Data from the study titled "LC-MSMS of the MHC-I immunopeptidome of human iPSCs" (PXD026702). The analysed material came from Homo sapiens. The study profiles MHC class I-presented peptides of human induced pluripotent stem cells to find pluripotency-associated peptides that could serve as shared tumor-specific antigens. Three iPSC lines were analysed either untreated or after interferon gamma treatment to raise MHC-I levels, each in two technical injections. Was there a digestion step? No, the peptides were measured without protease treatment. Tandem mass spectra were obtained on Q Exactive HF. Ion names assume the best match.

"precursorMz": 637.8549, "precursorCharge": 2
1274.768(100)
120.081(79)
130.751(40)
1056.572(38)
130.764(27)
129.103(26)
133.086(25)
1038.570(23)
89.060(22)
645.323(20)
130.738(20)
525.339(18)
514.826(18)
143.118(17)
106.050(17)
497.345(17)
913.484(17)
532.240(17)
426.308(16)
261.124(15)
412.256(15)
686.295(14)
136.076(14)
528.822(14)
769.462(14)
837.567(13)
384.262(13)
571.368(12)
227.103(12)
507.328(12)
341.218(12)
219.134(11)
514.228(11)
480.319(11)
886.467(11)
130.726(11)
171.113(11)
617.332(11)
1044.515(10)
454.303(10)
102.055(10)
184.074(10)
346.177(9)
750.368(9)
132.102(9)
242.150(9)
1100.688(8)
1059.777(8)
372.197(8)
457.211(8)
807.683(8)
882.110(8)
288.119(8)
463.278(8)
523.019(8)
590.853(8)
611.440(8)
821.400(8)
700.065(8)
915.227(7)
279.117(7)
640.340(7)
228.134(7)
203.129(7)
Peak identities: 106.050 (y1), 219.134 (y2), 750.368 (y7), 821.400 (y8), 171.113 (b2), 341.218 (b4), 454.303 (b5), 525.339 (b6), 769.462 (b8), 1056.572 (b11), 507.328 (b6-H2O), 1038.570 (b11-H2O), 143.118 (a2), 426.308 (a5), 497.345 (a6), 228.134 (int(GLG)), 242.150 (int(GLA)), 288.119 (int(TEG)), 346.177 (int(PFT)), 532.240 (int(PFTEG)), 645.323 (int(PFTEGI)), 102.055 (immonium E), 120.081 (immonium F)
Sequences that fit:
#1 LGLGLAPFTEGIS: 99%
Mods: none
Precursor error: +2.7 ppm
Intensity explained: 39%
Bond coverage: 7 of 12
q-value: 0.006
From protein: Apolipoprotein L2 (APOL2, Q9BQE5)
Location: 133-145
Order not fixed by the main ion series: L1-G2, L3-G4, P7-F8, T9-G11